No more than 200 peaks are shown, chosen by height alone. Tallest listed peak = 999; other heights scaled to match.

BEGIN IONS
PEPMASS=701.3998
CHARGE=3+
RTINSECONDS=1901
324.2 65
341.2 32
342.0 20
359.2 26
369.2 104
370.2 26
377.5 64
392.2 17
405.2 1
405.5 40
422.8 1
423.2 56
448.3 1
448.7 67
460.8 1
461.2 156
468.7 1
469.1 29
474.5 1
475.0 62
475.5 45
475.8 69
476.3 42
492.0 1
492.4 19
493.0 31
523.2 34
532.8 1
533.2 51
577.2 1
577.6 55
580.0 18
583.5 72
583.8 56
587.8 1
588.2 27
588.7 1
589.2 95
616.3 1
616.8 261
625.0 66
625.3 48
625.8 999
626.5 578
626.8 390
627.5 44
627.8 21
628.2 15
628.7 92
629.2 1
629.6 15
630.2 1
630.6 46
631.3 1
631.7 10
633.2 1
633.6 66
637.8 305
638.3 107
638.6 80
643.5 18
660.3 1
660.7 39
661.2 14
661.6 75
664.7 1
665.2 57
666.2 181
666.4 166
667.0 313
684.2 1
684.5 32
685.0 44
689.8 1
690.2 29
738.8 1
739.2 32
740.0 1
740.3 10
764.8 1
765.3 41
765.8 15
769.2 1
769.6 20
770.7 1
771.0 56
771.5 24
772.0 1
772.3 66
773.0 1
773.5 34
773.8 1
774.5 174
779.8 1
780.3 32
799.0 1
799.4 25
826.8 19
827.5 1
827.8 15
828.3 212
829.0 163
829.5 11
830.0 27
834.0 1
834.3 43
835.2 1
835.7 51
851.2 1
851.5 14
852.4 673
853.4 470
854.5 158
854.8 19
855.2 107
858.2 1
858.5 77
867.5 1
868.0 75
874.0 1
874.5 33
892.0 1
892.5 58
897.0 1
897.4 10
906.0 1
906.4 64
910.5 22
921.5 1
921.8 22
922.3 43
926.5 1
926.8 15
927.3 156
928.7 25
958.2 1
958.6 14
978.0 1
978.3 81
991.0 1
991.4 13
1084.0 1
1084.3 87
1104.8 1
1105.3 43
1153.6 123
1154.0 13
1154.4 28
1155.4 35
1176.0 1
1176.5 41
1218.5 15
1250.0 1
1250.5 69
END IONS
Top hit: GETVRVPIPPEVGSEPVVIK (99%)
Modified residues: none
Theoretical neutral mass: 2101.1783 Da
Mass error: -0.3 ppm
Backbone bonds with an ion: 11 of 19
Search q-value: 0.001
Protein: PRIT domain-containing protein (A0AAU7BBB6)
Protein positions: 152-171
Precursor neutral mass: 2101.178 Da
Residues whose order the peaks leave open: G1-V4, V6-P7, P10-E11, S14-E15, P16-V17, V18-I19
What each peak is:
  359.2 y3 +VIK
  828.3 y8
  927.3 y9 +V
  1153.6 y11 +PE
  1250.5 y12 +P
  625.8 y12++
  780.3 y15++ +VPI
  858.5 y16++ +R
  739.2 b7
  852.4 b8 +I
  637.8 b12++
  666.4 b13++ +G
  774.5 b15++ +SE
  978.3 b19++
  616.8 y12-H2O++
  369.2 b4-H2O
  834.3 b8-H2O
  628.7 b12-H2O++
  835.2 b8-H2O isotope
  853.4 b8 isotope

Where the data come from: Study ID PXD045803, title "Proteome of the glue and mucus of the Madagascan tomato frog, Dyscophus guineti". Sample source (organism): Dyscophus guineti. The study asks which proteins give the defensive skin glue of the tomato frog Dyscophus guineti its adhesive properties. Glue (dorsal skin adhesive secretion) and mucus (limb skin secretion) from three adult frogs were compared by label-free shotgun proteomics, searched against a dorsal skin transcriptome. Recorded for this sample: time: adult. Peptides were produced with trypsin as the protease. Measured on Q Exactive. Expect fragment mass errors of up to 0.5 m/z.